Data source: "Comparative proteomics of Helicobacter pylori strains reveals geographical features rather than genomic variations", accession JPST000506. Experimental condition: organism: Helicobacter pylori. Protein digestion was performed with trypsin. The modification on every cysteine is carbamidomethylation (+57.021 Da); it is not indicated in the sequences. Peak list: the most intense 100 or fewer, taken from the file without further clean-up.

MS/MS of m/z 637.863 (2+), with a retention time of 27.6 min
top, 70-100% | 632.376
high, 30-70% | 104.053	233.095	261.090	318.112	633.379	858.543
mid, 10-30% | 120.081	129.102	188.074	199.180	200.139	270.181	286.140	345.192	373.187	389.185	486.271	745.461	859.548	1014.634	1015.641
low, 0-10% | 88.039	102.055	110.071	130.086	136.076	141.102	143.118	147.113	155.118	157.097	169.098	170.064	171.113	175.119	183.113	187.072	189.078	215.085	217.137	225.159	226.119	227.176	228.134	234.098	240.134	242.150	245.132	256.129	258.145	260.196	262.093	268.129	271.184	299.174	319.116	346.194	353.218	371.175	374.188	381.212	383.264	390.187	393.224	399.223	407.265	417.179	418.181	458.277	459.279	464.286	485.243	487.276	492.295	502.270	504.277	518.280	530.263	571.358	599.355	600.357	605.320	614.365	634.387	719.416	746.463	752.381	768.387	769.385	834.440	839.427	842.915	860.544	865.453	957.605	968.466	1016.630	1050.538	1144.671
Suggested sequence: MEGVLIPAGFIK 99%
Chemical formula: C60H99N13O15S; Explained intensity: 74%; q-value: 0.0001; Precursor neutral mass: 1273.711 Da
Interpreted peaks:
- y1, 147.113
- y2, 260.196
- y3, 407.265
- y4, 464.286
- y6, 632.376
- y7, 745.461
- y8, 858.543
- y9, 957.605
- y10, 1014.634
- b2, 261.090
- b3, 318.112
- b4, 417.179
- b5, 530.263
- y1-H2O, 129.102
- y1-NH3, 130.086
- a2, 233.095
- a4, 389.185
- a5, 502.270
- internal PA-CO, 141.102
- internal GV, 157.097
- internal PA, 169.098
- internal EG, 187.072
- internal LI-CO, 199.180
- internal PAG, 226.119
- internal LI, 227.176
- internal EGV-H2O, 268.129
- internal GVL, 270.181
- internal EGV, 286.140
- internal PAGF, 373.187
- internal GVLI, 383.264
- internal EGVL, 399.223
- internal PAGFI, 486.271
- imm E, 102.055
- imm M, 104.053
- imm F, 120.081
- a2 isotope, 234.098
- b2 isotope, 262.093
- internal GVL isotope, 271.184
- b3 isotope, 319.116
- internal PAGF isotope, 374.188
- a4 isotope, 390.187
- b4 isotope, 418.181
- internal PAGFI isotope, 487.276
- y6 isotope, 633.379
- y6 2nd isotope, 634.387
- y7 isotope, 746.463
- y8 isotope, 859.548
- y10 isotope, 1015.641